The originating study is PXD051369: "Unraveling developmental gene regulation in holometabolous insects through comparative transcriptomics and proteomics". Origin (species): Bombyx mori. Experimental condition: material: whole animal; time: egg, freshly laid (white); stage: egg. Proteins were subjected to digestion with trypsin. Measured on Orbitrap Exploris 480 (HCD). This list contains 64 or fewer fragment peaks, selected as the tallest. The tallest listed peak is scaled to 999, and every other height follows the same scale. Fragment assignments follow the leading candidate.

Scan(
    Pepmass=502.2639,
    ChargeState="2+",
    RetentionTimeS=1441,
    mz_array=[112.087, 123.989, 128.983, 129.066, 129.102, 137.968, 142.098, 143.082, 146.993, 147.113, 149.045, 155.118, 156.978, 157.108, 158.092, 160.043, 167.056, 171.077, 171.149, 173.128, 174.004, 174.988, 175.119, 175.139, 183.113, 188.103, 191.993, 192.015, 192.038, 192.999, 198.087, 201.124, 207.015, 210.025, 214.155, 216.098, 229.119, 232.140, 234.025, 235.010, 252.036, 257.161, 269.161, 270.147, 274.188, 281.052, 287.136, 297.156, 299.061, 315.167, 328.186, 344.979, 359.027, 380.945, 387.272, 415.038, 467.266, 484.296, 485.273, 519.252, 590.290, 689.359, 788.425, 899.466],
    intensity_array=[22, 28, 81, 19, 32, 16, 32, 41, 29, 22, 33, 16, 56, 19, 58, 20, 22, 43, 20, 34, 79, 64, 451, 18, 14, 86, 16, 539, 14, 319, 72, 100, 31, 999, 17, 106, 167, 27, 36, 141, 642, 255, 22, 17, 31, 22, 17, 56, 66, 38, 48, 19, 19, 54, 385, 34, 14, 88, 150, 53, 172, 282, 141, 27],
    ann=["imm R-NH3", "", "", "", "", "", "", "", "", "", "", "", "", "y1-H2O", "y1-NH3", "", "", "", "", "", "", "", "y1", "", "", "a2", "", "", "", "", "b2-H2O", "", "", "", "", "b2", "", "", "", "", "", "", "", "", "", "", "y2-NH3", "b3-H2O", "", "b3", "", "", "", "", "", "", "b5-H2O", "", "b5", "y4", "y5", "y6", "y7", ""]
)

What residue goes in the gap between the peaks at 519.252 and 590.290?
Measured gap 71.038 versus residue mass 71.037: a match to alanine (A).

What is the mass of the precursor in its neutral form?
By the relation M = (m/z − 1.00728) × 2, M is 1002.513 Da.

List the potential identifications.
NTVVASQER [high, 99%]

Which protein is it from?
Presequence protease, mitochondrial (A0A8R2R3P3), residues 293 to 301.

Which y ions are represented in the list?
y1, y4, y5, y6 and y7.

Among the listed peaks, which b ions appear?
b2, b3 and b5.

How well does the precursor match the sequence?
That is an error of +3.8 ppm, since the calculated m/z is 502.2620.